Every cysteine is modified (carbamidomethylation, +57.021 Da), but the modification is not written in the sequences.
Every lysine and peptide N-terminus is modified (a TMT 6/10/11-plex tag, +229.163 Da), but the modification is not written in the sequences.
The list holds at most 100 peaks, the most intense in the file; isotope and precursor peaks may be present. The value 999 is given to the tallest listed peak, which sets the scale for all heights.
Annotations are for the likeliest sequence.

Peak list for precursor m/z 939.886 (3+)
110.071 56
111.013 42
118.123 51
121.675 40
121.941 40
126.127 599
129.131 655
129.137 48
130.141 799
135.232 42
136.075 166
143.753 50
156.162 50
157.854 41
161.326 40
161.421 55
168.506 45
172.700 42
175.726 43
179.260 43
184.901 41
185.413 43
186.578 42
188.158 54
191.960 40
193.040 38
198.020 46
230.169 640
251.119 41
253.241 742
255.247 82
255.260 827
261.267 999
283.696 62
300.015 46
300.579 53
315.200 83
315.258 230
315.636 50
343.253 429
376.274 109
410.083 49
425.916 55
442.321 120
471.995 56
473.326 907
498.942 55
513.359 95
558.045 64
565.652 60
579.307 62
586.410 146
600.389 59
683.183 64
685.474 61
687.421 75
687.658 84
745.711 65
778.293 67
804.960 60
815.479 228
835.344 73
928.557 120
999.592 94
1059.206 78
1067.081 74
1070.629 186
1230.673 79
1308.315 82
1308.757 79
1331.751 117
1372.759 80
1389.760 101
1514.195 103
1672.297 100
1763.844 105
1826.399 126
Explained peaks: y1+ (376.274); y2+ (473.326); y3+ (586.410); y4+ (685.474); b1+ (343.253); b2+ (442.321); b3+ (513.359); b4+ (600.389); b5+ (687.421); b6+ (815.479); b7+ (928.557); b8+ (999.592); b9+ (1070.629); b18++ (1067.081); a1+ (315.258); Imm-Y (136.075); cleaved tag (230.169); reporter ion (126.127); reporter ion (129.131); reporter ion (129.137); reporter ion (130.141)
First choice: LVASSQLAAYRPQGVQAYVLPK
Confidence in the match: confident, 99%
Elemental formula: C124[13C]8H215N31[15N]2O34
Explained intensity: 50%
Protein match: Uncharacterized protein (MGAL_10B011262, A0A8B6BQZ3)
Position in protein: 12-33

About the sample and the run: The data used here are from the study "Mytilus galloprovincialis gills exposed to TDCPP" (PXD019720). The sample was taken from Mytilus galloprovincialis. Experimental condition: run type: fraction series; material: gills; mixed conditions: control, solvent control (acetone) and TDCPP 10 µg/L at 7 and 28 days; extract: high pH reversed-phase peptide fraction; fraction: fraction 8. Protease: trypsin. Source instrument: LTQ Orbitrap Elite.